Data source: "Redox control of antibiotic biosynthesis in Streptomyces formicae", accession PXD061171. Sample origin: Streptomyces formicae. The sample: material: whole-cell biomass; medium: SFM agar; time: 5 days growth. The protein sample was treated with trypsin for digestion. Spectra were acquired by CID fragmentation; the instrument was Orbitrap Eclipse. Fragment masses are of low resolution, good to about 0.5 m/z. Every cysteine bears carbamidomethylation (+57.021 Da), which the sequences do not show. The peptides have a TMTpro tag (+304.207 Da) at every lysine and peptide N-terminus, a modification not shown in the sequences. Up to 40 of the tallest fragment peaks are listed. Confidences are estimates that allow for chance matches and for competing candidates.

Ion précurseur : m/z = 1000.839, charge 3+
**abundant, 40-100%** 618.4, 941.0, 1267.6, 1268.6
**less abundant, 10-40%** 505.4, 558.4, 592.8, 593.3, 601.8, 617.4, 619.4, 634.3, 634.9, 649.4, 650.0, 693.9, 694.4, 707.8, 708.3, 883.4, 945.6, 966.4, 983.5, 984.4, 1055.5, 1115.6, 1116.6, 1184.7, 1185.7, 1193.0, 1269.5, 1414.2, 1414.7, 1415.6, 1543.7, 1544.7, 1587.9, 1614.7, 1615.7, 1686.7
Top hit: TVLPDDGLSLAAEFPDATHEQWQR (prob. 99%)
Mods: only the fixed ones | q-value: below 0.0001 | Protein match: Methylmalonyl-CoA mutase (KY5_0405, A0A291Q1M1) | Precursor neutral mass: 2999.495 Da | Residues whose order the peaks leave open: T1-V2, P4-D6, G7-L8, L10-A11, P15-D16, H19-E20, Q21-Q23
Fragment matches: b2 (505.4), b8 2+ (558.4), b9 2+ (601.8), y4 (617.4), b3 (618.4), b3 13C (619.4), y10 2+ (634.3), b11 2+ (693.9), y11 2+ (707.8), y6 (883.4), b6 (945.6), y7 (984.4), y8 (1055.5), b8 (1115.6), b8 13C (1116.6), b9-H2O (1184.7), b9-H2O 13C (1185.7), b20 2+ (1193.0), y10 (1267.6), y10 13C (1268.6), b23 2+ (1414.2), y11 (1414.7), y11 13C (1415.6), y12 (1543.7), y13 (1614.7), y13 13C (1615.7)